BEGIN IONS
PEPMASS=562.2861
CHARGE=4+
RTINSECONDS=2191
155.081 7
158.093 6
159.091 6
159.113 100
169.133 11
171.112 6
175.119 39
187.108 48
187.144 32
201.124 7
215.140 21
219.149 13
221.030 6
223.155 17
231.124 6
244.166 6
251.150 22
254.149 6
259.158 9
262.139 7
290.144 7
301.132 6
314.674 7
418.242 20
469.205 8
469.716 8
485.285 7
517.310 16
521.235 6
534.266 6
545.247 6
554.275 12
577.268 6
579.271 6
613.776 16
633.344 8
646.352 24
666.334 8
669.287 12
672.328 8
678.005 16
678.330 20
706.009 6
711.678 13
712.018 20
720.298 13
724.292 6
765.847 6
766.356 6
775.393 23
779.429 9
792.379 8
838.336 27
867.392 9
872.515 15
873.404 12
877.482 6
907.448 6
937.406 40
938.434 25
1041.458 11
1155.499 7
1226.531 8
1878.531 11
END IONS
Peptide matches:
1. LTGIKHELQANCYEEVKDR, probability 99%
Molecular formula: C96H156N28O32S
Monoisotopic mass: 2245.1161 Da
Mass error: -0.4 ppm
Explained intensity: 40%
Protein: Cofilin-1 (CFL1, P23528)
Position in protein: 128-146
Organism: Homo sapiens
Matched peaks: 158.093: y(1)-NH3 | 175.119: y(1) | 187.144: a(2) | 215.140: b(2) | 244.166: a(3) | 254.149: b(3)-H2O | 259.158: y(4)^2 | 290.144: y(2) | 314.674: y(5)-H2O^2 | 418.242: y(3) | 517.310: y(4) | 521.235: y(8)^2 | 534.266: b(14)^3 | 577.268: b(15)^3 | 613.776: y(10)^2 | 646.352: y(5) | 669.287: y(11)-NH3^2 | 678.005: y(17)^3 | 711.678: y(18)^3 | 712.018: y(18)^3 iso1 | 775.393: y(6) | 779.429: b(7) | 792.379: b(14)-NH3^2 | 867.392: y(14)^2 | 1041.458: y(8) | 1155.499: y(9) | 1226.531: y(10)

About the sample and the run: This one is from Homo sapiens. Proteolytic enzyme: trypsin. Instrument: Q Exactive HF-X (fragmentation by HCD).